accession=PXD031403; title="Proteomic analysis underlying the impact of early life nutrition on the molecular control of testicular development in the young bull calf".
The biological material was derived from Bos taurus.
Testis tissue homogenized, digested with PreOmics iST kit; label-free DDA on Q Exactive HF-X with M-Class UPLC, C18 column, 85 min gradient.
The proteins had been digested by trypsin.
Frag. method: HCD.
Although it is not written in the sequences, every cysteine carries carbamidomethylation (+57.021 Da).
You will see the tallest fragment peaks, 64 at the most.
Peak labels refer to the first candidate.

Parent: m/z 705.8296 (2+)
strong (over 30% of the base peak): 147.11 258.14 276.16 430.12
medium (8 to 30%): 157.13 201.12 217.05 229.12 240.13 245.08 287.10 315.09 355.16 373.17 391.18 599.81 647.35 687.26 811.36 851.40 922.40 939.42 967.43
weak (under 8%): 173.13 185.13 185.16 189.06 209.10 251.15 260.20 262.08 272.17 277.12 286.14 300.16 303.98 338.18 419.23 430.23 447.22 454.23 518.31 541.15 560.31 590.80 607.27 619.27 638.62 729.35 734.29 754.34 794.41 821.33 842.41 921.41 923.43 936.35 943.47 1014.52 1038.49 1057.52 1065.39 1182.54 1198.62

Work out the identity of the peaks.
- 201.12: a2
- 229.12: b2
- 258.14: a3
- 286.14: b3
- 355.16: b4-H2O
- 373.17: b4
- 454.23: b5-H2O
- 607.27: y5
- 754.34: y6
- 811.36: y7
- 921.41: y8-H2O
- 922.40: y8-NH3
- 939.42: y8
- 1038.49: y9
- 1182.54: y11

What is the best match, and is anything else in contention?
DLGSVQGFEDTSR - 0.99
Looks chimeric with: HAPLVEFEEEDSDEREAD/3 at m/z 706.30, with b2 209.10, b5 518.31, y5 619.27, b6 647.35, y6 734.29, y7 821.33, y9 1065.39